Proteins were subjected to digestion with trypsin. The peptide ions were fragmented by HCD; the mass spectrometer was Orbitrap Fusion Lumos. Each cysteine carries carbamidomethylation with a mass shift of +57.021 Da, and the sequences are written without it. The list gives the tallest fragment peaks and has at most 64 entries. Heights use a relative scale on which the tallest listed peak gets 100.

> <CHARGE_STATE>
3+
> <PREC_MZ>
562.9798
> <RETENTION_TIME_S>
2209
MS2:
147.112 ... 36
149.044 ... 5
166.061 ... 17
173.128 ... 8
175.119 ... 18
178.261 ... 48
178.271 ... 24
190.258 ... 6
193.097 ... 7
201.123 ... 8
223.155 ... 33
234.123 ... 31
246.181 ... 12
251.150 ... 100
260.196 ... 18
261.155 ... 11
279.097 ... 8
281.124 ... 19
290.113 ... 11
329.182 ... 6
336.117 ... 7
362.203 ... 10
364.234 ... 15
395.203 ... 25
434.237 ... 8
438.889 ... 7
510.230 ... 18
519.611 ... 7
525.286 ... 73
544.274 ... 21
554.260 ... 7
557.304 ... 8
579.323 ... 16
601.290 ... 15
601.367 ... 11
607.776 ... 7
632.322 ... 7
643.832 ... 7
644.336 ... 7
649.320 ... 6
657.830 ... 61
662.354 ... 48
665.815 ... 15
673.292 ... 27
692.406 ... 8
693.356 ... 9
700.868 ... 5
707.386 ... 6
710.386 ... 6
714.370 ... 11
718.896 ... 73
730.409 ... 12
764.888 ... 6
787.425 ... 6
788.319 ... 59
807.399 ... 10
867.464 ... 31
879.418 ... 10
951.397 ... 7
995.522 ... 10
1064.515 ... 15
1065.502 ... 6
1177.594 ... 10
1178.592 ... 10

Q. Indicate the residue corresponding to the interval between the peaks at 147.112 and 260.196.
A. Observed difference: 113.084. Matching residue: leucine or isoleucine (L/I). Residue mass: 113.084.

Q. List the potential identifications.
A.
* LHISQLQHENNILK, very high

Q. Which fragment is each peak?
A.
147.112 y(1)
173.128 int IS-CO
201.123 int IS
223.155 a(2)
251.150 b(2)
260.196 y(2)
329.182 int ISQ
364.234 b(3)
434.237 y(7)^2+
525.286 y(13)^3+
557.304 parent-NH3^3+
579.323 b(5)
601.367 y(5)
649.320 b(11)-NH3^2+
657.830 b(11)^2+
662.354 y(11)^2+
692.406 b(6)
710.386 y(12)-NH3^2+
714.370 b(12)^2+
718.896 y(12)^2+
730.409 y(6)
787.425 y(13)^2+
867.464 y(7)
995.522 y(8)
Probable second peptide in the scan: DGYDYDGYR (2+), giving y(1) 175.119, b(3) 336.117, y(3) 395.203, y(4) 510.230, y(5) 673.292, y(6) 788.319